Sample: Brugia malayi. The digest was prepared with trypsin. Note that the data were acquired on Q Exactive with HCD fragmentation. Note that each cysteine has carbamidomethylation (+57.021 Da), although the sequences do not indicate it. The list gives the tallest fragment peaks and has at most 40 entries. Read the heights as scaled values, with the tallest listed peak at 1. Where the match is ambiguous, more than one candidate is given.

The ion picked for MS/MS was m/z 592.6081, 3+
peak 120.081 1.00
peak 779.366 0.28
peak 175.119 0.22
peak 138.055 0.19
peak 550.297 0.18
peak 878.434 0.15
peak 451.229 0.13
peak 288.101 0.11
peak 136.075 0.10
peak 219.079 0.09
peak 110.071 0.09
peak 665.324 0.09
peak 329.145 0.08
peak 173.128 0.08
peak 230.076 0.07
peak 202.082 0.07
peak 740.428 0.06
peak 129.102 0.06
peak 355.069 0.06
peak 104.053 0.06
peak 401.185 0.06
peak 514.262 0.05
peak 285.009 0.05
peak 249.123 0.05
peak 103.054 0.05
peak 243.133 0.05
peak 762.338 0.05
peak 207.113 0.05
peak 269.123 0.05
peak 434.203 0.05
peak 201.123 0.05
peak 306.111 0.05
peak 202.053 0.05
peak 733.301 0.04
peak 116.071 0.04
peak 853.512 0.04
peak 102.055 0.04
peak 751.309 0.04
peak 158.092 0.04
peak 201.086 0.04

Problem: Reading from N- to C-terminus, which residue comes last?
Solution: Arginine, i.e. R.

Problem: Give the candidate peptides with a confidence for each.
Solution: AM[+15.9949]SIMNSFVNDVFER - 99%

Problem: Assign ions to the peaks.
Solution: imm. E = 102.06, imm. M = 104.05, imm. F = 120.08, y1-NH3 = 158.09, internal-SI-CO = 173.13, y1 = 175.12, internal-SI = 201.12, internal-NS = 202.08, b2 = 219.08, internal-ND = 230.08, b3-H2O = 288.10, b3 = 306.11, internal-VND = 329.15, b4-H2O = 401.19, y3-NH3 = 434.20, y3 = 451.23, y4 = 550.30, y5 = 665.32, b7-H2O = 733.30, b7 = 751.31, y6-NH3 = 762.34, y6 = 779.37, y7 = 878.43

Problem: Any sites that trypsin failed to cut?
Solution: There are none.

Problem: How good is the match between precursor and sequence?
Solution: The theoretical value, m/z 592.6079, yields a relative error of +0.4 ppm.

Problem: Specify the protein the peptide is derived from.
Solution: Histone H2B (Bm2874, A0A0K0J7V2), residues 157 to 171 (shared; other genes: 3).